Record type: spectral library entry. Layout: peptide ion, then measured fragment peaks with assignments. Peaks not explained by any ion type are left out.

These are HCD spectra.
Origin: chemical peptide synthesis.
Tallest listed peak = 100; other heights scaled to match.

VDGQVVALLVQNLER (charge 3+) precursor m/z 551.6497
101.07 11.4 immonium Q
112.09 8.4 immonium R-17
157.13 10.0 AL-28 internal
175.12 54.2 y1
185.13 8.7 AL internal
185.16 15.4 LV-28 internal
186.09 16.7 GQ internal
187.11 11.1 a2
199.18 14.4 LL-28 internal
213.16 9.9 LV internal
215.10 14.0 b2
227.17 9.2 LL internal
228.13 15.1 QV internal
270.18 8.3 VVA internal
285.16 10.2 GQV internal
301.11 28.9 DGQ internal
304.16 13.2 y2
321.17 13.6 y5-18^2+
382.17 10.0 b4-18
383.26 10.3 VVAL internal
397.28 10.7 VALL internal
400.18 36.3 b4
417.24 13.7 y3
482.22 8.5 b5-17
499.25 23.5 b5
531.29 53.4 y4
598.32 12.5 b6
641.34 29.6 y5-18
642.32 53.3 y5-17
651.34 9.1 b7-18
652.34 10.5 b7-17
659.35 91.1 y5
669.36 22.6 b7
758.41 100.0 y6
782.44 18.7 b8
871.50 40.9 y7
984.58 14.5 y8
1055.61 17.7 y9
Conf.: 99%

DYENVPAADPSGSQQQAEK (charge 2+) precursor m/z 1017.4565
136.08 1.5 immonium Y
147.11 1.8 y1
186.12 2.4 NV-28 internal
214.12 2.2 NV internal
240.13 1.6 PAA internal
244.09 7.1 EN internal
251.10 8.3 a2
279.10 11.0 b2
325.15 2.0 ENV-18 internal
329.14 3.0 QAE internal
343.16 3.1 ENV internal
347.19 3.5 y3
355.16 12.3 PAAD internal
408.14 12.9 b3
494.19 2.3 a4
504.17 2.4 b4-18
505.16 2.3 b4-17
506.22 2.0 YENV internal
522.18 36.5 b4
593.26 13.2 a5
603.32 1.6 y5
604.22 12.1 b5-17
621.25 57.4 b5
698.82 1.6 y14-17^2+
707.33 37.4 y14^2+
756.87 4.1 y15^2+
818.40 1.9 y7
843.36 1.5 b8-17
860.38 4.0 b8
875.42 3.0 y8
962.46 1.5 y9
1041.49 1.7 y10-18
1059.51 49.0 y10
1174.54 14.1 y11
1245.57 7.0 y12
1316.61 3.7 y13
1395.66 2.0 y14-18
1413.66 100.0 y14
1512.74 3.1 y15
Conf.: 99%

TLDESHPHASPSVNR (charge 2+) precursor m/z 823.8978
110.07 9.5 immonium H
175.12 5.2 y1
187.14 4.6 a2
215.14 2.9 b2
235.12 4.5 HP internal
289.16 2.4 y2
330.17 4.2 b3
354.14 2.3 ESH internal
434.22 2.9 y8^2+
482.75 8.8 y9^2+
528.22 2.1 b5-18
542.28 5.2 y10-18^2+
551.28 5.4 y10^2+
572.31 9.0 y5
585.80 2.0 y11-18^2+
594.80 4.3 y11^2+
650.31 4.4 y12-18^2+
655.30 18.9 a6
659.34 19.0 y6
665.29 12.2 b6-18
683.30 18.5 b6
716.83 6.8 y13^2+
730.38 13.7 y7
814.89 13.6 precursor-18^2+
867.44 10.5 y8
917.41 4.3 b8
946.47 2.8 y9-18
947.47 5.1 y9-17
960.45 2.2 a9
964.50 100.0 y9
988.44 3.5 b9
1057.47 2.6 b10-18
1075.48 5.4 b10
1101.55 4.9 y10
1188.58 3.0 y11
1432.66 2.2 y13
Conf.: 99%

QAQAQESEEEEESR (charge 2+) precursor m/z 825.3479
101.07 22.6 a1
172.11 13.2 a2
175.12 9.2 y1
182.09 24.0 b2-18
183.08 13.8 b2-17
200.10 40.5 b2
258.11 5.5 QE internal
262.15 26.5 y2
310.15 14.6 b3-18
311.13 93.2 b3-17
328.16 33.2 b3
329.15 7.7 AQE internal
381.19 12.3 b4-18
382.17 33.5 b4-17
391.19 13.8 y3
399.20 11.3 b4
509.25 5.7 b5-18
510.23 8.9 b5-17
520.24 27.1 y4
617.25 11.8 y10-18^2+
639.28 9.4 b6-17
649.28 22.7 y5
716.79 18.5 y12-18^2+
778.32 32.6 y6
816.34 100.0 precursor-18^2+
907.36 28.4 y7
976.39 7.7 y8-18
994.39 96.3 y8
1105.43 20.6 y9-18
1123.44 86.0 y9
1234.48 30.7 y10-17
1251.49 49.8 y10
1304.53 8.1 y11-18
1322.53 68.0 y11
1433.56 10.9 y12-17
1450.59 24.5 y12
Conf.: 99%